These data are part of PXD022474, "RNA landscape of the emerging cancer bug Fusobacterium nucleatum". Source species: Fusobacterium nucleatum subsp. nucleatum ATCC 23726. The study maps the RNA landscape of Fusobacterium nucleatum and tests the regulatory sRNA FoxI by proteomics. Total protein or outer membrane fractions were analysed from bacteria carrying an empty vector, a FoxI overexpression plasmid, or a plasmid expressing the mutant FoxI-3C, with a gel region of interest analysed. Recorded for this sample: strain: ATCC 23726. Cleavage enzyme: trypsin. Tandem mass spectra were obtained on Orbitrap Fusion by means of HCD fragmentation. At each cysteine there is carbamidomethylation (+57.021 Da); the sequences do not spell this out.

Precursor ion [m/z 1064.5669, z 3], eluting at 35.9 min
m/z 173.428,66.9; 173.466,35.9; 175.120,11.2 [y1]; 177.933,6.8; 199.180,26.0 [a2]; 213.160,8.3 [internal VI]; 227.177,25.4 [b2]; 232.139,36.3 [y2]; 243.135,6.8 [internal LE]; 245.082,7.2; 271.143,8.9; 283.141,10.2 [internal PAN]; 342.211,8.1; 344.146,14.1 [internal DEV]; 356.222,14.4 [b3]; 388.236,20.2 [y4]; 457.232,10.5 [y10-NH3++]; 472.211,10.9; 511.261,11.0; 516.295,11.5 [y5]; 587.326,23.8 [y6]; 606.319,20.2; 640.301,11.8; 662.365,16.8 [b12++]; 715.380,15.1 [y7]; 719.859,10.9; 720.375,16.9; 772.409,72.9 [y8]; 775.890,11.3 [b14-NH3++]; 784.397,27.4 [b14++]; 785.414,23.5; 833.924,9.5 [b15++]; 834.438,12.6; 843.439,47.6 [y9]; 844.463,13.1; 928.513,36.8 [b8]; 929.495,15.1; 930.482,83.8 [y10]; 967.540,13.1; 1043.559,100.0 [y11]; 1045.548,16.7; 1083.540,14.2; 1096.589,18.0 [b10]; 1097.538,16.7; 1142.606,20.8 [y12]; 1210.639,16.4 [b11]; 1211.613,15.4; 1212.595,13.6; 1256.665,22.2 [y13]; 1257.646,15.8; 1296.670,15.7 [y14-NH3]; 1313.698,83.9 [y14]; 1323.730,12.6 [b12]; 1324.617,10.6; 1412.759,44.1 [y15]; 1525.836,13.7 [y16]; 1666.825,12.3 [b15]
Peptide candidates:
1. ILEETKVDPANIDEVIVGNVLSAGQAQGVGR - 0.99
Mass error: -1.4 ppm
Explained intensity: 69%
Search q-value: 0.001
From protein: Acetyl-CoA C-acetyltransferase (atoB, D5RE94)
Position in protein: 37-67
Neutral mass: 3190.679 Da
Order not fixed by the main ion series: E4-D8, P9-A10, D13-E14, G28-V29